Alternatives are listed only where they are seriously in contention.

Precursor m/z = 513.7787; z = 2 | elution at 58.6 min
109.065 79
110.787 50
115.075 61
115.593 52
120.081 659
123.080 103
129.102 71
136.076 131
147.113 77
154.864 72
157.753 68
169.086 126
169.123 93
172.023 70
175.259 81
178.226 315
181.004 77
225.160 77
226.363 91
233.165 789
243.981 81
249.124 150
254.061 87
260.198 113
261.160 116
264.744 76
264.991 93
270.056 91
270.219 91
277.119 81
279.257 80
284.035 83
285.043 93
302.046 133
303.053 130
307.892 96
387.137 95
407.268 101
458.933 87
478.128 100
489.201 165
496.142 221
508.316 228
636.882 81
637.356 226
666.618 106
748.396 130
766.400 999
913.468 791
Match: IFEETFLK
Confidence: 0.99
Mods: none; Formula: C50H75N9O14; Theoretical neutral mass: 1025.5433 Da; Share of listed intensity explained: 56%; Bond coverage: 7 of 7; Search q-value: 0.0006; From protein: ATP-dependent RNA helicase DDX60, putative (PBANKA_0418000, A0A509AKV6); Organism: Plasmodium berghei; Measured neutral mass: 1025.543 Da; Stretches of unproven order: none
Marked peaks: {"y1": 147.113, "y2": 260.198, "y3": 407.268, "y4": 508.316, "y5": 637.356, "y6": 766.400, "y7": 913.468, "b2": 261.160, "y1-H2O": 129.102, "y6-H2O": 748.396, "a2": 233.165, "internal TF": 249.124, "internal FE": 277.119, "imm(F)": 120.081}

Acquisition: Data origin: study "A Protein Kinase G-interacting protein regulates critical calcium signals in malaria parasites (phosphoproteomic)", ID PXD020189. The sample was sourced from Plasmodium berghei ANKA. The study examines how the cGMP-dependent protein kinase PKG controls calcium signals in malaria parasites through its partner protein ICM1. Phosphoproteomic analysis in Plasmodium berghei gametocytes maps a densely phosphorylated ICM1 region whose phosphorylation depends on PKG activity. Enzymatic digestion was performed using trypsin. MS instrument: Orbitrap Fusion Lumos.